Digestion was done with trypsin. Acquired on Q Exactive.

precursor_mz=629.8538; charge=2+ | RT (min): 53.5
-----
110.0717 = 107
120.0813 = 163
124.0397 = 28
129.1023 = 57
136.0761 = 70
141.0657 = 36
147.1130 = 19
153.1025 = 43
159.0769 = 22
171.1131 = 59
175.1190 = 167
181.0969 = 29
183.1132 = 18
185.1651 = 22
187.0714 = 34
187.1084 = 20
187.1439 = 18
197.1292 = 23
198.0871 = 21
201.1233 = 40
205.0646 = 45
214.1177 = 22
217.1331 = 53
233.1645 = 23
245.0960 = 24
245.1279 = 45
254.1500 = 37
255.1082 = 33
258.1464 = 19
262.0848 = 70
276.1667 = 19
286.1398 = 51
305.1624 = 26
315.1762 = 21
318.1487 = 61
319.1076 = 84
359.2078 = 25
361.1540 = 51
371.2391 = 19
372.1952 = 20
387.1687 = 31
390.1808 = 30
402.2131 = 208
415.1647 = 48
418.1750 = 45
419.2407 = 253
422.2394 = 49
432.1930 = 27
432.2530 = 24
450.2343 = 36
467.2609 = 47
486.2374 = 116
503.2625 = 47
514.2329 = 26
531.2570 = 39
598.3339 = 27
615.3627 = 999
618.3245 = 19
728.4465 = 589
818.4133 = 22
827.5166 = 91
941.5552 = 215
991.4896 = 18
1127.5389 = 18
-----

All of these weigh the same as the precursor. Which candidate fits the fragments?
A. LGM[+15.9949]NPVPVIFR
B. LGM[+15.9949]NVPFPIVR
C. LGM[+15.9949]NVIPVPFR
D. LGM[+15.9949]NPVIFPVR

C, i.e. LGM[+15.9949]NVIPVPFR.

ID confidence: 99%
Peak labels: 120.0813 imm F, 153.1025 b2-H2O, 171.1131 b2, 175.1190 y1, 197.1292 PV internal, 205.0646 GM[+15.9949] internal, 214.1177 NV internal, 217.1331 PF-CO internal, 245.1279 PF internal, 254.1500 b3-CH4SO, 262.0848 M[+15.9949]N internal, 305.1624 y2-NH3, 318.1487 b3, 319.1076 GM[+15.9949]N internal, 361.1540 M[+15.9949]NV internal, 402.2131 y3-NH3, 415.1647 b4-NH3, 418.1750 GM[+15.9949]NV internal, 419.2407 y3, 432.1930 b4, 467.2609 b5-CH4SO, 503.2625 a5, 514.2329 b5-NH3, 531.2570 b5, 598.3339 y5-NH3, 615.3627 y5, 728.4465 y6, 827.5166 y7, 941.5552 y8